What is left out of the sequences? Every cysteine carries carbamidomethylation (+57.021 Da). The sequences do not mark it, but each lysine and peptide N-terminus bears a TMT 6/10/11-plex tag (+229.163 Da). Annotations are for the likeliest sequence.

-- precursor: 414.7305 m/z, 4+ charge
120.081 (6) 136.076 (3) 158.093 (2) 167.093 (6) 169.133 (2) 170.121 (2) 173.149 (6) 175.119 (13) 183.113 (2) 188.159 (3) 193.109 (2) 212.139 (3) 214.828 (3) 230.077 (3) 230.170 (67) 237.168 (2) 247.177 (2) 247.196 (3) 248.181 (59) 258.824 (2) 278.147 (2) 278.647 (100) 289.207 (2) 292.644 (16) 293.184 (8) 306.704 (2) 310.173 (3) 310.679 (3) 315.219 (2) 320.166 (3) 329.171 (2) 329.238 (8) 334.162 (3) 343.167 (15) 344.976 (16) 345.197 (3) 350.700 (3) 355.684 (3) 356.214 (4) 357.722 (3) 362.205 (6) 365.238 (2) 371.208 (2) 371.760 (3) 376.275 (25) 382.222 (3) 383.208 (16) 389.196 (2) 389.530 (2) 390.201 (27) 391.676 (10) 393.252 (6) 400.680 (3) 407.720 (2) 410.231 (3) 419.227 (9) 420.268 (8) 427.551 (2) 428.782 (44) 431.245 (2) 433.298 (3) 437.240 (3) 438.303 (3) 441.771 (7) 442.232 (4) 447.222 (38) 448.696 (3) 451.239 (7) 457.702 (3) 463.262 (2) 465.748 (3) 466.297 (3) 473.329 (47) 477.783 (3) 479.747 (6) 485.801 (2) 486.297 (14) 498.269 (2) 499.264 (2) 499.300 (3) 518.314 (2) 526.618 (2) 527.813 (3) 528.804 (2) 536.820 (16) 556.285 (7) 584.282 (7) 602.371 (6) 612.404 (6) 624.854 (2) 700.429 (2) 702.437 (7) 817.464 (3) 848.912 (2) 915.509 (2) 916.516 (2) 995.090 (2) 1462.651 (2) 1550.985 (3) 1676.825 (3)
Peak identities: y1 +K = 376.28, y2 +P = 473.33, y2^2 = 237.17, y3^2 +R = 315.22, y4^2 +L = 371.76, y5^2 +N = 428.78, y6^2 +N(deam) = 486.30, y7^2 +T = 536.82, b1 +C = 390.20, b2 +G = 447.22, b3 +H = 584.28, b3^2 = 292.64, b4^2 +T = 343.17, b5^2 +N(deam) = 400.68, b6^2 +N = 457.70, b9^3 +LRP = 427.55, y3-NH3 = 612.40, y3-NH3^2 = 306.70, y5-NH3^2 = 420.27, y6-NH3^2 = 477.78, y7-H2O^2 = 527.81, y9-H2O^2 = 624.85, b4-H2O^2 = 334.16, b5-H2O^2 = 391.68, b6-H2O^2 = 448.70, a1 = 362.21, a2 = 419.23, a3 = 556.29, parent-H2O^4 = 410.23, int N(deam)N = 230.08, int N(deam)NLR = 499.26, intact tag = 230.17
Putative peptide: CGHTN(deam)NLRPK
How sure: very strong, 98%
Modified residues: deamidation on N5 | Formula: C64[13C]8H120N20[15N]2O20S | Share of listed intensity explained: 50% | Protein's organism: Homo sapiens | Neutral mass: 1654.893 Da | Order not shown by the fragments: none

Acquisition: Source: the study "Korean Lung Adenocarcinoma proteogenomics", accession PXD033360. The analysed material came from Homo sapiens. Sample conditions: material: lung tissue; clinical group: never-smoker lung adenocarcinoma without EGFR or ALK alteration; extract: tryptic peptides, high-pH reversed-phase fraction, global proteome; fraction: 3. Enzymatic digestion was performed using trypsin. Instrument: Q Exactive, HCD.